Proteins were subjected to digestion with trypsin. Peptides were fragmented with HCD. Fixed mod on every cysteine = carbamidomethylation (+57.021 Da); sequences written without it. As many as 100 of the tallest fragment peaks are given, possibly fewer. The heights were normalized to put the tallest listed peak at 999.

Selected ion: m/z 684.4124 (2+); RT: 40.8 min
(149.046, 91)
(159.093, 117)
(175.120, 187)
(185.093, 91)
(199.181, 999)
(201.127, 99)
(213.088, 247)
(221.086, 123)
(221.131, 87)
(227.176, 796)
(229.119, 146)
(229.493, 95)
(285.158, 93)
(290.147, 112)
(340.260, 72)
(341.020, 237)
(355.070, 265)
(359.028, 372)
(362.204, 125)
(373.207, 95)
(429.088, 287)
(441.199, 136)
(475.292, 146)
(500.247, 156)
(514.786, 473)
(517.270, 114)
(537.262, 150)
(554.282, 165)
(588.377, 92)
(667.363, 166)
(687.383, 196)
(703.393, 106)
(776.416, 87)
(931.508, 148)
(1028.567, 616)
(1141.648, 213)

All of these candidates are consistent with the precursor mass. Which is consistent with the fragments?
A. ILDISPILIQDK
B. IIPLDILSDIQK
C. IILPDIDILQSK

Answer: C

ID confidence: 99%
Fragment annotation:
* 185.093 = PD-CO internal
* 199.181 = a2
* 213.088 = PD internal
* 227.176 = b2
* 229.119 = DI internal
* 340.260 = b3
* 362.204 = y3
* 441.199 = PDID internal
* 475.292 = y4
* 514.786 = y9++
* 554.282 = PDIDI internal
* 588.377 = y5
* 667.363 = PDIDIL internal
* 703.393 = y6
* 931.508 = y8
* 1028.567 = y9
* 1141.648 = y10